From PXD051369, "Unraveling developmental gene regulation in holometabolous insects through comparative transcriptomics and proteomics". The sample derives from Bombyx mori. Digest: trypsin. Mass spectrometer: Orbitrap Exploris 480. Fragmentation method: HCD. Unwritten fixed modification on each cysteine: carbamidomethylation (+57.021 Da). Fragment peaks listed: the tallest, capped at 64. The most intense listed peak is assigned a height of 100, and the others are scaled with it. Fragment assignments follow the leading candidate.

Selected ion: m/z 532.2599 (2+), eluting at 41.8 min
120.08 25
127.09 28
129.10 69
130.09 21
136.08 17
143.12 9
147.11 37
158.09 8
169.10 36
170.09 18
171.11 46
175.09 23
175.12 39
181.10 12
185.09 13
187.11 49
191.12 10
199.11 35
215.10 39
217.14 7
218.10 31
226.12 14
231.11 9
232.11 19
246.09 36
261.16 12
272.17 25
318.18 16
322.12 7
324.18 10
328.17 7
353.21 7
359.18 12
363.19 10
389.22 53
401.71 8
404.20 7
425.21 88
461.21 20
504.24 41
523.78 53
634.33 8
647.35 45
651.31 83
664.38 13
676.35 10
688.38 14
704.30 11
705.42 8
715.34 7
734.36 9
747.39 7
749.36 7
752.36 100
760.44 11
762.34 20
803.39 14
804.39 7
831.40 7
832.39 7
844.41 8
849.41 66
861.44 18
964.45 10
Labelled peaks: 120.08 imm(F), 129.10 y1-H2O, 130.09 y1-NH3, 147.11 y1, 171.11 internal PT-CO, 181.10 internal PT-H2O, 187.11 a2, 199.11 internal PT, 215.10 b2, 261.16 y2, 318.18 y3, 389.22 y4, 425.21 y8++, 461.21 internal DPTF, 504.24 y5, 651.31 y6, 734.36 y7-H2O, 752.36 y7, 831.40 y8-H2O, 832.39 y8-NH3, 849.41 y8, 964.45 y9
Possible identities:
* VDPTFDAGNK - strong, 90%
Modified residues: none; Formula: C46H70N12O17; Calculated monoisotopic mass: 1062.4982 Da; Precursor error: +6.6 ppm; Explained intensity: 56%; Cleavages seen: 9 of 9; From protein: Lipocalin/cytosolic fatty-acid binding domain-containing protein (A0A8R2R486); Species: Bombyx mori; Neutral mass: 1062.505 Da; Residues whose order the peaks leave open: none